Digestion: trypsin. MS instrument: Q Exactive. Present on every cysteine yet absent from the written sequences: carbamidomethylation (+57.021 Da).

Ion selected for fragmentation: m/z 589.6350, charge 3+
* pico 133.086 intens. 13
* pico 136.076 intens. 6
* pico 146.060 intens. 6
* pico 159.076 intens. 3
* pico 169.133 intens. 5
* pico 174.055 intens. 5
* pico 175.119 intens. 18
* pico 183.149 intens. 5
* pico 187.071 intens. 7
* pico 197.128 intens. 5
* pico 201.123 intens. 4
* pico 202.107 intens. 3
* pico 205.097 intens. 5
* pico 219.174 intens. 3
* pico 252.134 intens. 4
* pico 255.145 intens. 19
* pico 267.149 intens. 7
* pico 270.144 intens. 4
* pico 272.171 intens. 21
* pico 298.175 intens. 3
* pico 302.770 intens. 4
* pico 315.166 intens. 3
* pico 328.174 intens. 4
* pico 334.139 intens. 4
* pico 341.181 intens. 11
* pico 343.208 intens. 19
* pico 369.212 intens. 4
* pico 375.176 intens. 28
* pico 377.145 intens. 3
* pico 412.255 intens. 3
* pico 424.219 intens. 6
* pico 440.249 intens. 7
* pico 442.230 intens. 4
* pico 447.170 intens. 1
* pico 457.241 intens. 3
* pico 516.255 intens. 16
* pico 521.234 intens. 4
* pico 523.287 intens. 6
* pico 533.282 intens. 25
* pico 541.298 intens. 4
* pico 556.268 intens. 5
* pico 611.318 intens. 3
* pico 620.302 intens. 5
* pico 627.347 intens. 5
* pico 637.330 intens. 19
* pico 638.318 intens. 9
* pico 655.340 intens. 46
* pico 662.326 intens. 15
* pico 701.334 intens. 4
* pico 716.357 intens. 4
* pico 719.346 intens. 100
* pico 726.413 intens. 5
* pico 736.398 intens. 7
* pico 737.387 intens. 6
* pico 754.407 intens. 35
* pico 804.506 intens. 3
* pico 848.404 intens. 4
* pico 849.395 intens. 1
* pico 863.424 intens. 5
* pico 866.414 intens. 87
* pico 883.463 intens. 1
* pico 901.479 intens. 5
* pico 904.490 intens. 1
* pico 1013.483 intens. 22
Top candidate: VPTAATNVFFGEW[Trp->Kynurenin]APR - probable
Mods: oxidation to kynurenine on W13
Theoretical neutral mass: 1765.8788 Da
Mass error: +2.5 ppm
Backbone bonds with an ion: 14 of 15
Order not fixed by the main ion series: V1-P2
Annotation: GE-CO internal = 159.076; a2 = 169.133; y1 = 175.119; GE internal = 187.071; b2 = 197.128; FG internal = 205.097; PTA-H2O internal = 252.134; y2-NH3 = 255.145; PTA internal = 270.144; y2 = 272.171; b3 = 298.175; TNV internal = 315.166; FGE internal = 334.139; PTAA internal = 341.181; y3 = 343.208; b4 = 369.212; GEW[Trp->Kynurenin] internal = 377.145; a5 = 412.255; b5 = 440.249; PTAAT internal = 442.230; y4-NH3 = 516.255; b6-H2O = 523.287; y4 = 533.282; b6 = 541.298; PTAATN internal = 556.268; a7 = 627.347; b7-H2O = 637.330; b7-NH3 = 638.318; b7 = 655.340; y5 = 662.326; y6-H2O = 701.334; y6 = 719.346; a8 = 726.413; b8-H2O = 736.398; b8-NH3 = 737.387; b8 = 754.407; y7-H2O = 848.404; y7-NH3 = 849.395; y7 = 866.414; b9-H2O = 883.463; b9 = 901.479; y8 = 1013.483